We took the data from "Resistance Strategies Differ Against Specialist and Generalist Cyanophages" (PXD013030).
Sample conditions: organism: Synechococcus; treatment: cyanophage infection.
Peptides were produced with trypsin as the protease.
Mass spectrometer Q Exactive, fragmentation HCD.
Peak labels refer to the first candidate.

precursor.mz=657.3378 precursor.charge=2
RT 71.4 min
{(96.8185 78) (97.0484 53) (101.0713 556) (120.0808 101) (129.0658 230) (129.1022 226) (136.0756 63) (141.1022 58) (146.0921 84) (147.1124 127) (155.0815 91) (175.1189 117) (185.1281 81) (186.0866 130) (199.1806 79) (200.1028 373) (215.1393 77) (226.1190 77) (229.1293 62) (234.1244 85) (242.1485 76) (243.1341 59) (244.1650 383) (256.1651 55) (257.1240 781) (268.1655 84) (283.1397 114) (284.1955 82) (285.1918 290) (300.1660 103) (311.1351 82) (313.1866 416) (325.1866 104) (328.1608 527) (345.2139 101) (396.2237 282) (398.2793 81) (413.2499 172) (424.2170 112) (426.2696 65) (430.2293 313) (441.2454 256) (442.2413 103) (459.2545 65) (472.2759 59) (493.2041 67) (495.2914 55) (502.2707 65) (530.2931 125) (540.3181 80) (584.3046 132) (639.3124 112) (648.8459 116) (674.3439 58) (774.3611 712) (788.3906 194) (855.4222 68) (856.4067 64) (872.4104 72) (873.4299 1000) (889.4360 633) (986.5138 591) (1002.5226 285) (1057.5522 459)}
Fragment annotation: y8 (873.43); b3 (257.12); y7 (774.36); y9 (986.51); a2 (101.07); b4 (328.16); y10 (1057.55); int(QAL) (313.19); y2 (244.17); int(QA) (200.10); b5 (441.25); b2 (129.07); y1-18 (129.10); a5 (413.25); y11-18(2+) (584.30); int(GQ) (186.09); y1 (147.11); y5 (530.29); b5-17 (424.22); a4 (300.17); y3 (345.21); int(ALV) (284.20); b4-17 (311.14); int(AL) (185.13); b6 (540.32); b9 (855.42); y4 (459.25); y8-17 (856.41); a3 (229.13)
Peptide call: AGQALVDEANTPK
Estimated confidence: 0.99
Calculated monoisotopic mass: 1312.6623 Da | Error: -0.9 ppm | Share of listed intensity explained: 65% | Cleavages seen: 10 of 12 | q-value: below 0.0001 | Observed mass: 1312.661 Da